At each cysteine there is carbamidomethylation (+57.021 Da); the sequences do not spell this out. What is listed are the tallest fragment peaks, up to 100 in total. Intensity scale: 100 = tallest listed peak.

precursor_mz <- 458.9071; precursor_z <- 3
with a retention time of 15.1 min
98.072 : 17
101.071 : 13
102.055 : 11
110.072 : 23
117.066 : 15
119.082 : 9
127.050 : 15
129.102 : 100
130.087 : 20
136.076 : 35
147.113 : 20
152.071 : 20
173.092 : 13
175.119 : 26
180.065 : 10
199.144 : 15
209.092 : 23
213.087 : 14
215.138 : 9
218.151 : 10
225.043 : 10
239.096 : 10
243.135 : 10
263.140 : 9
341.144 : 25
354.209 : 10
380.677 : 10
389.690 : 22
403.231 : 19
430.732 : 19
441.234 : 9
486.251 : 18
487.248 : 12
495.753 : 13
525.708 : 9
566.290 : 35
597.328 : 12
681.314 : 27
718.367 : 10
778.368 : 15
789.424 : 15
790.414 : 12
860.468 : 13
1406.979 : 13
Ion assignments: 175.119 y(1) | 403.231 y(3) | 566.290 y(4) | 681.314 y(5) | 778.368 y(6) | 389.690 y(6)^2+ | 129.102 b(2)^2+ | 597.328 b(5) | 341.144 internal PEN | 102.055 E immonium | 136.076 Y immonium
Call: KKPENPDYVER (high, 99%)
Monoisotopic mass: 1373.6939 Da | Backbone bonds with an ion: 6 of 10 | Protein's organism: Anaerostipes caccae | Neutral mass: 1373.699 Da | Stretches of unproven order: P3-N5, V9-E10

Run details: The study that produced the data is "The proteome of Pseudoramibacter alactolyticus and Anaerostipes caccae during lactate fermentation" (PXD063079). The study's record names Anaerostipes caccae and Pseudoramibacter alactolyticus. Sample details: material: cells; time: mid-exponential phase. Digestion protease: trypsin. Acquired on Q Exactive with HCD.